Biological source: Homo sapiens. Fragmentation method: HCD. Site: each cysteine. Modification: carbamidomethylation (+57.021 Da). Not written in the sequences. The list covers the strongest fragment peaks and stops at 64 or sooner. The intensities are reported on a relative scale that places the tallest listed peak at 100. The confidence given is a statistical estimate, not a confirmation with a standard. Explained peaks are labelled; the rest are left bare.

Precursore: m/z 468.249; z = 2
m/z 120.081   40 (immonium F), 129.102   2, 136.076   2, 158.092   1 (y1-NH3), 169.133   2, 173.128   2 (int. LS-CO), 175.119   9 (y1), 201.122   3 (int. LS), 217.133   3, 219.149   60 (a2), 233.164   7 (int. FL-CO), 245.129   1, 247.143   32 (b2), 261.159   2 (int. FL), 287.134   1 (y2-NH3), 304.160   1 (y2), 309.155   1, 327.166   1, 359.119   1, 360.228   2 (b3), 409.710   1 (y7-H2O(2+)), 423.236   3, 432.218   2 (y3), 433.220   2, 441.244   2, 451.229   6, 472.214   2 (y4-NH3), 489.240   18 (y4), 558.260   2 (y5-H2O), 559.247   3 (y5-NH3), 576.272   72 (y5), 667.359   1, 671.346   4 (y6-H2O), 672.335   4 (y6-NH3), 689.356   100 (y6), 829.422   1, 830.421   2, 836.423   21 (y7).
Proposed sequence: VFLSGQER (99%)
Calculated monoisotopic mass: 934.4872 Da | Share of listed intensity explained: 93% | Protein: Nucleoplasmin-2 (NPM2, Q86SE8) | Location: 113-120 | Species: Homo sapiens | Observed mass: 934.483 Da | Order not fixed by the main ion series: none